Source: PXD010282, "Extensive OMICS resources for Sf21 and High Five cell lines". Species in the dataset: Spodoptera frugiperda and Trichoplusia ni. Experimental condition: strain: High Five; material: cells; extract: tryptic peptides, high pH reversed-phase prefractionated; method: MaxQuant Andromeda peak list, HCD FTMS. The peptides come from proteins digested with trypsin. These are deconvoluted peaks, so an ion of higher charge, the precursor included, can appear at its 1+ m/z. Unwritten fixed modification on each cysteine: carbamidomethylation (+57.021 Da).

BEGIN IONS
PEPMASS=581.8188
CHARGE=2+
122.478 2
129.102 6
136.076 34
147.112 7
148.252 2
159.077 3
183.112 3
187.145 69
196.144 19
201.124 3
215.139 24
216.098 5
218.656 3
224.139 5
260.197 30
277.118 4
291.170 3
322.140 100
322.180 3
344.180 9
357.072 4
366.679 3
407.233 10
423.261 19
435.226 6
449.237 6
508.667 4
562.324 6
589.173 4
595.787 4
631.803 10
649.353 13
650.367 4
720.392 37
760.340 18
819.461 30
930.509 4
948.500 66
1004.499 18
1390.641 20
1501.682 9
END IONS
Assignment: TLEVASLGTGSK
Confidence in the match: 99%
Could also be: none
Modified residues: none
Precursor mass error: -0.9 ppm
Matched intensity: 46%
Cleavages seen: 8 of 11
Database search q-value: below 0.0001
Observed mass: 1161.623 Da
Order not fixed by the main ion series: T1-L2, G8-T9, G10-S11
Identified fragments: [(129.102, "y1-H2O"), (147.112, "y1"), (159.077, "int(AS)"), (183.112, "int(SL-H2O)"), (187.145, "a2"), (201.124, "int(SL)"), (215.139, "b2"), (216.098, "int(GTG)"), (291.170, "y3"), (344.180, "b3"), (449.237, "y5"), (562.324, "y6"), (649.353, "y7"), (720.392, "y8"), (819.461, "y9"), (948.500, "y10")]